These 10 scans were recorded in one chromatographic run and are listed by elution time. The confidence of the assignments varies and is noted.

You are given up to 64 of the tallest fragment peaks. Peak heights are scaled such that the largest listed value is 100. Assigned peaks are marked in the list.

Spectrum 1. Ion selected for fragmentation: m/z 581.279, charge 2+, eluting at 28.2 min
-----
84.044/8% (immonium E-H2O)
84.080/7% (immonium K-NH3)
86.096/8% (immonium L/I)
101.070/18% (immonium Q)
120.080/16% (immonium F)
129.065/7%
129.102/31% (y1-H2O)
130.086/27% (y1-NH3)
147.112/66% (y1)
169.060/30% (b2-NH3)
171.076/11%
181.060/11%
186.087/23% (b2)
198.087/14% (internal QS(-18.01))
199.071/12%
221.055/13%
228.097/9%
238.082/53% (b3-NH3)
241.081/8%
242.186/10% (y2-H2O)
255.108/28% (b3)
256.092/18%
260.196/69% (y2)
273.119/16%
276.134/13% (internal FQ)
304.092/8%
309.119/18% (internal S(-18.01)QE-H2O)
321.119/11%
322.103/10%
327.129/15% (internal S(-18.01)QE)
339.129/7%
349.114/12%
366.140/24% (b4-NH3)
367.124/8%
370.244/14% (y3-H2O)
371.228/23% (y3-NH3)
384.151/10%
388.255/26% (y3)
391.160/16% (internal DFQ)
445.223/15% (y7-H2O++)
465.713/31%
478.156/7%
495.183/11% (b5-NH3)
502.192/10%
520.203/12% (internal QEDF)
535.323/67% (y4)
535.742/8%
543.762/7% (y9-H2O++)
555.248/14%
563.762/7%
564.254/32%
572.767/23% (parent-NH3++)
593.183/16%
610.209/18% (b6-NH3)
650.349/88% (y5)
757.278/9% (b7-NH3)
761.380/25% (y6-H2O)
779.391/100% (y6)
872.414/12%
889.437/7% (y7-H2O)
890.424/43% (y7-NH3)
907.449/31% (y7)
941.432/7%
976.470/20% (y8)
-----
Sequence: GQS(-18.01)QEDFQLK
Confidence in the match: 45%
Competing matches: GQSQE(-18.01)DFQLK [35%]
The doubt is over which residue is modified.

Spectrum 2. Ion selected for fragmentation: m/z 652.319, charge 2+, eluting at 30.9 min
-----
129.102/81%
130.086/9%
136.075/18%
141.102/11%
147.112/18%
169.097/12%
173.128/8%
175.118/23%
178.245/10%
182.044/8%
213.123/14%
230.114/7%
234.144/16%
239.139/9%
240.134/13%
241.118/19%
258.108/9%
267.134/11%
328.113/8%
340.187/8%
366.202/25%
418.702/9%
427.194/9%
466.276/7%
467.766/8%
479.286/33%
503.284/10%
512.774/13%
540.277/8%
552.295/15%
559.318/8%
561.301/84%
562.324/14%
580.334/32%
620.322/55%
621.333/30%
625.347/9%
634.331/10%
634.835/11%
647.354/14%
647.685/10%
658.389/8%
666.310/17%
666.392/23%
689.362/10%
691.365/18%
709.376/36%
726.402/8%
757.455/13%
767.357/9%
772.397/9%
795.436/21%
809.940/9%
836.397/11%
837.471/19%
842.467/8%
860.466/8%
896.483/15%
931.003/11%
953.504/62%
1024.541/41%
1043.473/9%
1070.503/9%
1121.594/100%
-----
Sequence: no reliable match

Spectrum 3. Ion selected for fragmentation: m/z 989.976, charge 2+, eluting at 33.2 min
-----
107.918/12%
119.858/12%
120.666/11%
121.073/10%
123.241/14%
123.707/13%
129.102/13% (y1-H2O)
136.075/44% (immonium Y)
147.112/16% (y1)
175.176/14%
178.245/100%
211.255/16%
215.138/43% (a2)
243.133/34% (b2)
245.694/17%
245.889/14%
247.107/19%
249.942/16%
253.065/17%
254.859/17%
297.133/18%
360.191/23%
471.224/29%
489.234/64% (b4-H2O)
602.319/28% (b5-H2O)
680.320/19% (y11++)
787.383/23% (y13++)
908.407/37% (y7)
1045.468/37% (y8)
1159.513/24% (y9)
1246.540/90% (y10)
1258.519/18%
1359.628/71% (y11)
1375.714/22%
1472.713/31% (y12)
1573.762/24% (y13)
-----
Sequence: ELYTIISNHSH(+15.99)QTYEK
Confidence in the match: 65%
Competing matches: -

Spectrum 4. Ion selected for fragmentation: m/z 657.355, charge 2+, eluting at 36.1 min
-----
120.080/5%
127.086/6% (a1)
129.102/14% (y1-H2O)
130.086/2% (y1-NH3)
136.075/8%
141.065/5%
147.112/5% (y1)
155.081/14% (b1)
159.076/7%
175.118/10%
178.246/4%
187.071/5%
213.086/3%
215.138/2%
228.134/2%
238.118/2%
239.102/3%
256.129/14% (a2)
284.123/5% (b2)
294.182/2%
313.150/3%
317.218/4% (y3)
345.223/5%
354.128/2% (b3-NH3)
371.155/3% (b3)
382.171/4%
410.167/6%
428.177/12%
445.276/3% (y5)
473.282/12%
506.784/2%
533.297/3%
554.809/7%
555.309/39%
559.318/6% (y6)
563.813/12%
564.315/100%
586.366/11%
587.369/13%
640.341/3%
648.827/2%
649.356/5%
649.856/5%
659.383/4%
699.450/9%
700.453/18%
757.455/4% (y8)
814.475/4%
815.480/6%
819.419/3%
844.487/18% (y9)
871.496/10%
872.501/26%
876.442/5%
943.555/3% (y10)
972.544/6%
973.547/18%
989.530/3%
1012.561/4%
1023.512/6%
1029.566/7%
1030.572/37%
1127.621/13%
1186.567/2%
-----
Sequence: (+26.02)-QESVSVVNGAGLK
Confidence in the match: 75%
Competing matches: -

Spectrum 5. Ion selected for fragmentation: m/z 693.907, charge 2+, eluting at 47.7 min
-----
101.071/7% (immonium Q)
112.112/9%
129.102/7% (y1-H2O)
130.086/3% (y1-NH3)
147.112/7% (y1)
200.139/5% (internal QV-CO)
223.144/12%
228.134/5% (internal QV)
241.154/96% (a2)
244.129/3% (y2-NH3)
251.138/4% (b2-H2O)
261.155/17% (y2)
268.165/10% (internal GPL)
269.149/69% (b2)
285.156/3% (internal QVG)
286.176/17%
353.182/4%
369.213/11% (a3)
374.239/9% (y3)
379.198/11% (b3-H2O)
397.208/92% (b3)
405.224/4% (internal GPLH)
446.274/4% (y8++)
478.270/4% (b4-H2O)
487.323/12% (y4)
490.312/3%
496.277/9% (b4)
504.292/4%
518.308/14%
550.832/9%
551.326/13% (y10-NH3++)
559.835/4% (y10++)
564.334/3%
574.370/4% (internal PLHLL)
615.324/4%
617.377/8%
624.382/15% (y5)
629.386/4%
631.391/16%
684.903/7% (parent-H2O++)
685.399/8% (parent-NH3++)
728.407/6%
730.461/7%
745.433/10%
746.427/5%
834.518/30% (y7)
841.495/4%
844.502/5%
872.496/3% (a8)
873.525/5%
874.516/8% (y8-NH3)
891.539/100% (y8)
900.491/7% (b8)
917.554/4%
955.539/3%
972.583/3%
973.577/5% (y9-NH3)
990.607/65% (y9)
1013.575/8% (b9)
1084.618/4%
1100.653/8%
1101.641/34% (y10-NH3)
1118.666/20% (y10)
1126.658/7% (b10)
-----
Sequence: (+26.02)-ELQVGPLHLLNK
Confidence in the match: 60%
Competing matches: -

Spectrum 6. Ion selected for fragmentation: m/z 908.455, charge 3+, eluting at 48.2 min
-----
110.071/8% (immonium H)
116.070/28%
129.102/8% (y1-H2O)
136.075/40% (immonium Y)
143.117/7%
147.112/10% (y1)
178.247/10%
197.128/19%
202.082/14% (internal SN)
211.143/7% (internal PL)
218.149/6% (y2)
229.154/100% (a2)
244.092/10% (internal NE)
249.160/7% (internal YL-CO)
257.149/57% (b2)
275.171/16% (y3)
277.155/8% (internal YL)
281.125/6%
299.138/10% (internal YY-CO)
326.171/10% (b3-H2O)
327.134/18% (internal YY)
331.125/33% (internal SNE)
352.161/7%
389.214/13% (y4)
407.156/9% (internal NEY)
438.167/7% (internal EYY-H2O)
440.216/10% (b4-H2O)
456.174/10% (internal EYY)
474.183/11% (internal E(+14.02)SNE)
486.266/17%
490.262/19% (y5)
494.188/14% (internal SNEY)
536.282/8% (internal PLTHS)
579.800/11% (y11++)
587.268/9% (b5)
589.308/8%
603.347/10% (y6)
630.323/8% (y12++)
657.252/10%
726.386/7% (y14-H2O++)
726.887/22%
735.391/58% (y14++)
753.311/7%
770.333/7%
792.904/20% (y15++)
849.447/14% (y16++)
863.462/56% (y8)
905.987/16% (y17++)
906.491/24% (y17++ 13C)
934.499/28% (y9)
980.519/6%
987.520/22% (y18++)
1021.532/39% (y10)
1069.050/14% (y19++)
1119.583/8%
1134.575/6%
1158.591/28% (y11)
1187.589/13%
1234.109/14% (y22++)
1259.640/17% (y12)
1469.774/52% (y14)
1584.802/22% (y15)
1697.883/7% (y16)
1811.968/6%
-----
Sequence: IE(+14.02)SNEYYLIDPLTHSAPYLTNGAK
Confidence in the match: 90%
Competing matches: -

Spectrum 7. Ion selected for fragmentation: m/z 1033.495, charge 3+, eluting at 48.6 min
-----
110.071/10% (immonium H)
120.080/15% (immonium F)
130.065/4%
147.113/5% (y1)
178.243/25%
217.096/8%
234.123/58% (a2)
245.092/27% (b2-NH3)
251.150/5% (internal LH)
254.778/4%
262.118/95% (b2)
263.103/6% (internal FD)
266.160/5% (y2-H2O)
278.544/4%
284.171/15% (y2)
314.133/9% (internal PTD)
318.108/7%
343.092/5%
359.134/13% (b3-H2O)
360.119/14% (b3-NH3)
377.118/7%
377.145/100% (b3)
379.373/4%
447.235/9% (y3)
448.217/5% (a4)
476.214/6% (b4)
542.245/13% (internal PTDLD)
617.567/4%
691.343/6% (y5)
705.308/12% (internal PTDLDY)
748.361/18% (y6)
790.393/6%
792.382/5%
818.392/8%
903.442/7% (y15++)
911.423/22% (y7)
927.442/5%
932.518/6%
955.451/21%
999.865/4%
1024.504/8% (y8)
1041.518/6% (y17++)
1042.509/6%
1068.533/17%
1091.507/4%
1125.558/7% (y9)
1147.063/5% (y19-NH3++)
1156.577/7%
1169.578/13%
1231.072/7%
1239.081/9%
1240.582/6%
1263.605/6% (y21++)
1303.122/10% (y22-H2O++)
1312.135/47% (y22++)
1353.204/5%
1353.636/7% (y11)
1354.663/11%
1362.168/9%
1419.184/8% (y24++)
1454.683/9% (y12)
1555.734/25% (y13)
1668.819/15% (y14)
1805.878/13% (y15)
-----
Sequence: NFDVPTDLDYLHITTNNTIYGTE(+14.02)YHK
Confidence in the match: 85%
Competing matches: -

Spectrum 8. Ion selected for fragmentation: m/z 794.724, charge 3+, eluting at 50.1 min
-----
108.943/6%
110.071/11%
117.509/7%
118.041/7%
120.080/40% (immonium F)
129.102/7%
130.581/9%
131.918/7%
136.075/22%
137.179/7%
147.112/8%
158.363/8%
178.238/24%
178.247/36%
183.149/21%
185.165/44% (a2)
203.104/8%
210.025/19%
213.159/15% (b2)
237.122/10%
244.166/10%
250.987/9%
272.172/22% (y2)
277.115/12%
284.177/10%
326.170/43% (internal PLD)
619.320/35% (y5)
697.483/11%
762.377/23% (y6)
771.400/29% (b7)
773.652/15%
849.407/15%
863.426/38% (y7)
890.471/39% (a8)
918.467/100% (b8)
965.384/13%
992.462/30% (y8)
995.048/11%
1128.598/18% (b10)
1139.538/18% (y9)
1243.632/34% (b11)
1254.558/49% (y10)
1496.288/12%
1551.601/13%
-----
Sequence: IVRDETGFPLDFETE(+14.02)GE(+14.02)FPR
Confidence in the match: 90%
Competing matches: -

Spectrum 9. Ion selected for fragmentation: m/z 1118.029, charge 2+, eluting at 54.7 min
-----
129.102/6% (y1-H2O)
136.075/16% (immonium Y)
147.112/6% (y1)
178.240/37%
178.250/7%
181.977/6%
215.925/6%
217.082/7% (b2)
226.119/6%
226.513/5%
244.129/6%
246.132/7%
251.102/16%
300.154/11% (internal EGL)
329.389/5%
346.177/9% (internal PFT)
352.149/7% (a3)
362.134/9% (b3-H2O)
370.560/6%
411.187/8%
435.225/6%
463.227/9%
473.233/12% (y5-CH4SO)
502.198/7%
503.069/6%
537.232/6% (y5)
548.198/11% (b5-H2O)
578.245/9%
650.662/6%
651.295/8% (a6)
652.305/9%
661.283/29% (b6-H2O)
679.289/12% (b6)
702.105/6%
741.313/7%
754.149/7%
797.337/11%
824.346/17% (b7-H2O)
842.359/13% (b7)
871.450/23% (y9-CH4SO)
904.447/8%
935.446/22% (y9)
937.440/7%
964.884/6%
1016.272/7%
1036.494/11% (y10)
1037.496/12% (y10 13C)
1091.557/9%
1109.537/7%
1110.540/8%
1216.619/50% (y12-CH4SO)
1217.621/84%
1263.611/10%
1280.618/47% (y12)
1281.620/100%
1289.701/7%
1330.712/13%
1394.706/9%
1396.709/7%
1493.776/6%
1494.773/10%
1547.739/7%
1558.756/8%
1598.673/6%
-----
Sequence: TN(+0.98)YEGLYIPFTPTSIM(+15.99)DGAK
Confidence in the match: 90%
Competing matches: -

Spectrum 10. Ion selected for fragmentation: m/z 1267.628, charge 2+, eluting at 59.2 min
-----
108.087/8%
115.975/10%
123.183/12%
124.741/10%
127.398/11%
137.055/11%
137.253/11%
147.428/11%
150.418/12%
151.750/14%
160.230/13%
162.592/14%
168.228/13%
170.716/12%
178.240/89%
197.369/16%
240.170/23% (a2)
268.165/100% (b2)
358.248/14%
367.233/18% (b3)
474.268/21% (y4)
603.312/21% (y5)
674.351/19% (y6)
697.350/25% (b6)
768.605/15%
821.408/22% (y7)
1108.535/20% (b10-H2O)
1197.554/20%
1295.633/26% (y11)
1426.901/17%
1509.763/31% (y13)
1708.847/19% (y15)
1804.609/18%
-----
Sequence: (+26.02)-LQVSNEEAQTLVNNFFAEQQAK
Confidence in the match: 40%
Competing matches: -

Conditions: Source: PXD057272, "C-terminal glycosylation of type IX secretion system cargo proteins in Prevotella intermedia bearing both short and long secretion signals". The sample material stems from Prevotella intermedia ATCC 25611 = DSM 20706. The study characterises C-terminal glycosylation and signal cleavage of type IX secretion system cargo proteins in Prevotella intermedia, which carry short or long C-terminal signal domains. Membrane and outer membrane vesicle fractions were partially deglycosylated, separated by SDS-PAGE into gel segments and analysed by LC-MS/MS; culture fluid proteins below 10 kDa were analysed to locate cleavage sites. Recorded for this sample: strain: ATCC 25611; medium: brain-heart infusion and tryptic soy broth with hemin, vitamin K and cysteine; time: 24 h growth. Enzyme: trypsin. Instrument: Orbitrap Fusion Lumos (fragmentation by HCD).